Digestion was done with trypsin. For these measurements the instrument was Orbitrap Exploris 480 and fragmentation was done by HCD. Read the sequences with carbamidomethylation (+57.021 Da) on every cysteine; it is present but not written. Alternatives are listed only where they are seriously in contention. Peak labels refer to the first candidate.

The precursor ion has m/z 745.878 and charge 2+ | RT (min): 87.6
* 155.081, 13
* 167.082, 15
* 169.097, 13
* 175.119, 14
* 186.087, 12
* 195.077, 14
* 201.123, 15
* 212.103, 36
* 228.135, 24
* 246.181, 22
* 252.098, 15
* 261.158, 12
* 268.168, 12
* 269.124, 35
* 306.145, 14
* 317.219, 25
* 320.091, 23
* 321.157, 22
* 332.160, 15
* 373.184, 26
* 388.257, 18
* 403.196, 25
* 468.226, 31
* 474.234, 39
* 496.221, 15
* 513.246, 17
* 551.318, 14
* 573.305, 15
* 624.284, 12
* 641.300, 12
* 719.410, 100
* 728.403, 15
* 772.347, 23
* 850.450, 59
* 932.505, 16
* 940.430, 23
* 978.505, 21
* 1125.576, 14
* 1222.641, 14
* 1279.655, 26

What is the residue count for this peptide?
Length: 14 residues.

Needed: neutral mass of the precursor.
Applying (m/z − 1.00728) × 2 yields 1489.741 Da.

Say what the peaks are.
internal GP at 155.081; internal PA at 169.097; b2-NH3 at 195.077; b2 at 212.103; y2 at 246.181; b3-NH3 at 252.098; b3 at 269.124; internal AYA at 306.145; y3 at 317.219; internal PAY at 332.160; internal PFQ at 373.184; y4 at 388.257; internal PAYA at 403.196; internal PAYAA at 474.234; b5-NH3 at 496.221; b5 at 513.246; y5 at 551.318; internal PAYAAV at 573.305; b6-NH3 at 624.284; b6 at 641.300; y7 at 719.410; b7 at 772.347; y8 at 850.450; b9 at 940.430; y9 at 978.505; y10 at 1125.576; y11 at 1222.641; y12 at 1279.655

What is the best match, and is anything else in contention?
PNGPFQMPAYAAVK [99%]

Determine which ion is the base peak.
Assignment for m/z 719.410: y7, i.e. the last 7 residues (PAYAAVK), charge 1+.

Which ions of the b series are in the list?
b2, b3, b5, b6, b7 and b9.

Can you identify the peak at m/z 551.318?
The ion observed at m/z 551.318 is y5. It represents the last 5 residues (YAAVK), charge 1+.

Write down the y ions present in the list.
y2, y3, y4, y5, y7, y8, y9, y10, y11 and y12.